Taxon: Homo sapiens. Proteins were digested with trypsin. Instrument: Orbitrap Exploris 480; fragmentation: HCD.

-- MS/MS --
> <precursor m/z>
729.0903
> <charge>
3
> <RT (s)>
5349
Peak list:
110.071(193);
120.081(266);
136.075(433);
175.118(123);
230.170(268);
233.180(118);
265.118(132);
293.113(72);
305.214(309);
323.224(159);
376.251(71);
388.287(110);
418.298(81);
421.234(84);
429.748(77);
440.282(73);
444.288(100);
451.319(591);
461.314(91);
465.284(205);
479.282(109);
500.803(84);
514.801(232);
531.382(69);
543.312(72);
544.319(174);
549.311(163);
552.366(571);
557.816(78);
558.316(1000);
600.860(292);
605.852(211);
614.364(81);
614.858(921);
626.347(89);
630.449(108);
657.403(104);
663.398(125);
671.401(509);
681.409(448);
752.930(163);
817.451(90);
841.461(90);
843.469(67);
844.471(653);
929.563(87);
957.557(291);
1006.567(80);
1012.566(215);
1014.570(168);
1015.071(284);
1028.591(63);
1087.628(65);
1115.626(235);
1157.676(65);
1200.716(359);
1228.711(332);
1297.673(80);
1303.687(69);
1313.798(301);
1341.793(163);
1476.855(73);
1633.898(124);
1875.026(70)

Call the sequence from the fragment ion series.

Given a precursor m/z of 729.0903 and a charge of 3+, the neutral mass equals 2184.249 Da.

From a start of water plus a proton (19.018), the y ions read from the C-terminal end:
y1 451.319: +432.301 = K(+304.21)
y2 552.366: +101.047 = T
y3 681.409: +129.043 = E
y4 844.471: +163.062 = Y
y 1157.676: +313.205 = a gap of unknown composition
MH+ - last y ion: 1027.58 = a gap of unknown composition

b ladder, read from the N-terminal end, beginning with a proton (1.007):
b1 461.314: +460.307 = R with the terminal +304.21
b 957.557: +496.243 = a gap of unknown composition
b 1028.591: +71.034 = A
b 1115.626: +87.035 = S
b 1228.711: +113.085 = L/I
b 1341.793: +113.082 = L/I
b 1633.898: +292.105 = perhaps E + Y (order unknown)
MH+ - H2O - last b ion: 533.35 = perhaps K(+304.21) + T (order unknown)

What the steps support is [TMTpro]-R<gap 496.243>ASLLYETK[TMTpro]; they leave the rest open. Read L as L or I.

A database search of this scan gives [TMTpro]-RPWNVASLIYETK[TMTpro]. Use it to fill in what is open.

The gap of 496.243 is PWNV, calculated 496.243.
Peptide mass: 2184.255 Da (calculated).

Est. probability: 99%
Interpreted peaks: b7^2 = 558.316, b8^2 = 614.858, y4 = 844.471, y1 = 451.319, y2 = 552.366, b9^2 = 671.401, y3 = 681.409, imm. Y = 136.075, a8 = 1200.716, b8 = 1228.711, cleaved tag = 305.214, a9 = 1313.798, b5 = 957.557, b7 = 1115.626, b6^2 = 514.801, b8-H2O^2 = 605.852, b9 = 1341.793, b10^2 = 752.930, b7-H2O^2 = 549.311, internal-YE-CO = 265.118, y3-H2O = 663.398, b11 = 1633.898, b5^2 = 479.282, b1 = 461.314, b11^2 = 817.451, b4-NH3 = 841.461, a5 = 929.563, b4-NH3^2 = 421.234, b4^2 = 429.748, internal-YE = 293.113, a7 = 1087.628, y7 = 1157.676, b6 = 1028.591